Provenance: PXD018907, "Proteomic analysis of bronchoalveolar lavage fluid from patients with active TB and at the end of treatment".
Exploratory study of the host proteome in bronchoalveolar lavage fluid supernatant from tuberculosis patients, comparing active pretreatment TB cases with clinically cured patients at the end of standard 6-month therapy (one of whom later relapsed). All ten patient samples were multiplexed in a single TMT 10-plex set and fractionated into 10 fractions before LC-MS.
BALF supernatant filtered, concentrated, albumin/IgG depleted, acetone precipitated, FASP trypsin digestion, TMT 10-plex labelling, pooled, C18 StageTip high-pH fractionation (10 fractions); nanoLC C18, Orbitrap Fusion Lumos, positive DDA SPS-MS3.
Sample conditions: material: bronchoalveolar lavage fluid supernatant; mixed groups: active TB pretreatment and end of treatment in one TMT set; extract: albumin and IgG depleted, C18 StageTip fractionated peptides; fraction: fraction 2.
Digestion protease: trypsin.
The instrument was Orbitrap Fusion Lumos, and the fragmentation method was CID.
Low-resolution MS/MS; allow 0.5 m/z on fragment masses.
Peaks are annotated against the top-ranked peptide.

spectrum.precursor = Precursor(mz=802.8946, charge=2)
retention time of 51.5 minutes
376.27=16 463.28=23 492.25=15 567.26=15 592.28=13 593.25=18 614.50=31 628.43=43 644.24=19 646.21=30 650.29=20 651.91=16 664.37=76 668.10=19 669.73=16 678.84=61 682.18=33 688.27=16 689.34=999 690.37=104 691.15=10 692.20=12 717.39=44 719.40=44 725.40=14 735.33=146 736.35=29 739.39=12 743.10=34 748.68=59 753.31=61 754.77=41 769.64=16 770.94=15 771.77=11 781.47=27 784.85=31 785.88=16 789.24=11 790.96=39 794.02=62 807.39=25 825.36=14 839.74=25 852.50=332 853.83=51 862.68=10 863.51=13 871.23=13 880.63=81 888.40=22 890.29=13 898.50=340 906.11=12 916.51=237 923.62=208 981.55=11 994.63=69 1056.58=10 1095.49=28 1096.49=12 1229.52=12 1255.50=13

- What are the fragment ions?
  y(2) 463.28, y(9)²⁺ 628.43, b(6)-H2O 664.37, y(10)²⁺ 678.84, b(6) 682.18, y(4) 689.34, y(4)+i 690.37, b(7)-H2O 735.33, b(7)-H2O+i 736.35, b(7) 753.31, precursor-H2O²⁺ 794.02, y(5) 852.50, a(8) 888.40, b(8)-H2O 898.50, b(8) 916.51, y(6) 923.62, y(7) 994.63, y(8) 1095.49, y(8)+i 1096.49

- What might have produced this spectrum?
  TFTC[Carbamidomethyl]TAAYPESK[TMT6plex]
Estimated probability: 99%

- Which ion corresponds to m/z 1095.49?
  The ion at m/z 1095.49 is y(8), corresponding to the last 8 residues (TAAYPESK), charge 1+.